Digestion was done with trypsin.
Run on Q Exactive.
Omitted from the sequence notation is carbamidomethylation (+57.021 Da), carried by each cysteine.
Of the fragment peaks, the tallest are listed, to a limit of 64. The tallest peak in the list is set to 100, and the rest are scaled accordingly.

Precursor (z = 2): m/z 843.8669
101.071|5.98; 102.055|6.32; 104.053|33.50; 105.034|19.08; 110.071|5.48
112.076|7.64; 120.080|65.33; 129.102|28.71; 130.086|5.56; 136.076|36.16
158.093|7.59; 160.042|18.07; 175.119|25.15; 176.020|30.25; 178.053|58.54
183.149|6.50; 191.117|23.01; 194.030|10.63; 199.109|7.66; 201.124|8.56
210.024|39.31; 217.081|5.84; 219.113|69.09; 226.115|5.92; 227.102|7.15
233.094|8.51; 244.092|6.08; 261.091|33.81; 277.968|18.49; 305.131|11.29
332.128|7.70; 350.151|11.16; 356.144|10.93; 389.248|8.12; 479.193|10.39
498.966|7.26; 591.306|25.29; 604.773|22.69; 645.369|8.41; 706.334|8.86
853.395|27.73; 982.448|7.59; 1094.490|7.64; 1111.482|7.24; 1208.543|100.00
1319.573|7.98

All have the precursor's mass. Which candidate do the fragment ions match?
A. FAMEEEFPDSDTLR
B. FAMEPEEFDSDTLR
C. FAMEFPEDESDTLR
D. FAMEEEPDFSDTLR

B, that is, FAMEPEEFDSDTLR. Counting the matched b and y ions gives 9 for A, 12 for B, 8 for C and 9 for D.

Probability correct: 99%
Marked peaks: 175.12 y1, 389.25 y3, 591.31 y5, 706.33 y6, 853.40 y7, 982.45 y8, 1111.48 y9, 1208.54 y10, 604.77 y10^2+, 219.11 b2, 350.15 b3, 479.19 b4, 158.09 y1-17, 1319.57 y11-18, 191.12 a2, 199.11 internal EP-28, 217.08 internal DT, 227.10 internal EP, 233.09 internal ME-28, 261.09 internal ME, 332.13 internal AME, 356.14 internal EPE, 102.06 immonium E, 104.05 immonium M, 120.08 immonium F